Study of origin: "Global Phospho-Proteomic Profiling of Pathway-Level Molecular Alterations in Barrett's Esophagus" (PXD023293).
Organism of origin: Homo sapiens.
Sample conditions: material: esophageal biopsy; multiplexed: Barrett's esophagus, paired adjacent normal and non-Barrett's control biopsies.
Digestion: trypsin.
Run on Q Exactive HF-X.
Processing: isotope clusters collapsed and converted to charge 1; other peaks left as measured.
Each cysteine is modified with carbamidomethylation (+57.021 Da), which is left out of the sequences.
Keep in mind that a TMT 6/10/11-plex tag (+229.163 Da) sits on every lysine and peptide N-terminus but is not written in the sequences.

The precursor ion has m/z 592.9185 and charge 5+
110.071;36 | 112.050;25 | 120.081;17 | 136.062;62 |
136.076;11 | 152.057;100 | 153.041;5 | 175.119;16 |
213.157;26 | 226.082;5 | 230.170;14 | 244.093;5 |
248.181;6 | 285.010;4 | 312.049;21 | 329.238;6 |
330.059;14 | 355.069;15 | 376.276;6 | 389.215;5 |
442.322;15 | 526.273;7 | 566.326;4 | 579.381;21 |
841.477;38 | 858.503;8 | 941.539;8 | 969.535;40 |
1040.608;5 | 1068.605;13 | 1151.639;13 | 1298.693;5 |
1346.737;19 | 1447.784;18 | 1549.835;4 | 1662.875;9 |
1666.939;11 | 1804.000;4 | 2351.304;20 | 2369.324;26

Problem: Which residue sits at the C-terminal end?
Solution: R (arginine).

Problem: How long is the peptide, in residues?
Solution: It contains 22 residues.

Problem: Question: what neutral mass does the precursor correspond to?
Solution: The calculation (m/z − 1.00728) × 5 returns 2959.556 Da.

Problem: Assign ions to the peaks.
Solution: 110.071 imm. H; 120.081 imm. F; 136.076 imm. Y; 175.119 y1; 230.170 cleaved tag; 244.093 int DQ; 329.238 b1; 389.215 y3; 442.322 b2; 526.273 y4; 579.381 b3; 841.477 b5; 941.539 a6; 969.535 b6; 1040.608 a7; 1068.605 b7; 1151.639 b8-H2O; 1298.693 b9; 1346.737 y10; 1447.784 y11; 1662.875 y13

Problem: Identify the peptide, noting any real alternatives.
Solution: VLHFDQVTENTTGKAATYHVDR
Assignment confidence: almost certain
Other possibilities: none found